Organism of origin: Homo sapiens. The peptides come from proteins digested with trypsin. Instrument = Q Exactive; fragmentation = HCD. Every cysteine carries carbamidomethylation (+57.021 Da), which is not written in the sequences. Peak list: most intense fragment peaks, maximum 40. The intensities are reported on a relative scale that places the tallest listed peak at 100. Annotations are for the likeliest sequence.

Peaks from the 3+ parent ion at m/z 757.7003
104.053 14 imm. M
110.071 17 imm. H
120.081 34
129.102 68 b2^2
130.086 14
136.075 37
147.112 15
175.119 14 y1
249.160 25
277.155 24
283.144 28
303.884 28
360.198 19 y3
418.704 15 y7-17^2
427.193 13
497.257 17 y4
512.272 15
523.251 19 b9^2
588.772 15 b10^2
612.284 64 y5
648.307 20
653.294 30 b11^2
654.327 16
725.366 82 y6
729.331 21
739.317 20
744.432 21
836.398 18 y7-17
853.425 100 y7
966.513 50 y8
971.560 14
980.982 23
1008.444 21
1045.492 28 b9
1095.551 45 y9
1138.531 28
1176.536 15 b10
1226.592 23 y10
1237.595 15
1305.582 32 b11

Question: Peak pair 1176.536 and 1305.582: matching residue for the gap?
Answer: The gap is 129.046, which matches glutamate (E), residue mass 129.043.

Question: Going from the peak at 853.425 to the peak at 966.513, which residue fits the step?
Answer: Here the gap is 113.088, a match for leucine or isoleucine (L/I) with its residue mass of 113.084.

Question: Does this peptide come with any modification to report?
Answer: Yes, list formylation on S15.

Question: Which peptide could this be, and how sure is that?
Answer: KKMEGDLNEMEIQLS[Formyl]HANR
Probability correct: 90%

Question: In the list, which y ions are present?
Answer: y1, y3, y4, y5, y6, y7, y8, y9 and y10.

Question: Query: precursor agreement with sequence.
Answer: Compared with the calculated m/z (757.7001), the error amounts to +0.3 ppm.